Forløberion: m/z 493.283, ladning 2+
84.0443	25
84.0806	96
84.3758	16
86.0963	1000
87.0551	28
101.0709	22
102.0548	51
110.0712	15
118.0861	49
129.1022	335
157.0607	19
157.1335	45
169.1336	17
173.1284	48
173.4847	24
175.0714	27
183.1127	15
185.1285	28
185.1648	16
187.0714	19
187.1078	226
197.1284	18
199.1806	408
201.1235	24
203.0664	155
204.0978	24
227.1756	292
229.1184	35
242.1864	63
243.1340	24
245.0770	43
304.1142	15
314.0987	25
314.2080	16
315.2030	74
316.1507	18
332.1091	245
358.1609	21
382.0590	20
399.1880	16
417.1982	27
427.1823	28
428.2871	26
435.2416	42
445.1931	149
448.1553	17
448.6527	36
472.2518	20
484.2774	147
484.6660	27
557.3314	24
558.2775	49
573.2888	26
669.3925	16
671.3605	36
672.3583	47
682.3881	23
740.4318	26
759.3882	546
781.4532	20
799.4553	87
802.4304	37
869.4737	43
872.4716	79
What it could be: {"ILSDELKPA": "99%"}
Modifications: none
Chemical formula: C44H76N10O15
Calculated mass: 984.5492 Da
Share of listed intensity explained: 78%
Bond coverage: 7 of 8
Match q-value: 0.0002
Species: Homo sapiens
Measured neutral mass: 984.551 Da
Ion assignments:
immonium L/I	86.0963
y7	759.3882
a2	199.1806
b2	227.1756
int SDE	332.1091
y2	187.1078
int SD	203.0664
int LSDE	445.1931
parent-H2O 2+	484.2774
immonium K-NH3	84.0806
b7	799.4553
y8	872.4716
y3	315.2030
int LK	242.1864
immonium E	102.0548
b5	558.2775
int LS-CO	173.1284
y6	672.3583
int DE	245.0770
b6	671.3605
int SD-CO	175.0714
y4	428.2871
int SDE-H2O	314.0987
immonium E-H2O	84.0443
int EL	243.1340
int LS	201.1235
y5	557.3314
int DEL	358.1609
b7-H2O	781.4532
int LSD	316.1507
b3	314.2080
int LS-H2O	183.1127

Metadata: Taxon: Homo sapiens. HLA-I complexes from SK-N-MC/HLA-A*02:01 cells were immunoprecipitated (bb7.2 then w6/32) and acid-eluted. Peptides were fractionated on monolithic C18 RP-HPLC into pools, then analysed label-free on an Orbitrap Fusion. Experimental condition: run type: fraction series; strain: SK-N-MC expressing HLA-A*02:01; material: cells; health: Ewing sarcoma; treatment: interferon gamma; dose: 100 IU/mL; time: 24 h; extract: HLA class I peptides (bb7.2 immunoprecipitation); fraction: 5. Sample preparation did not include digestion with a protease. Instrument and fragmentation method: Orbitrap Fusion, HCD.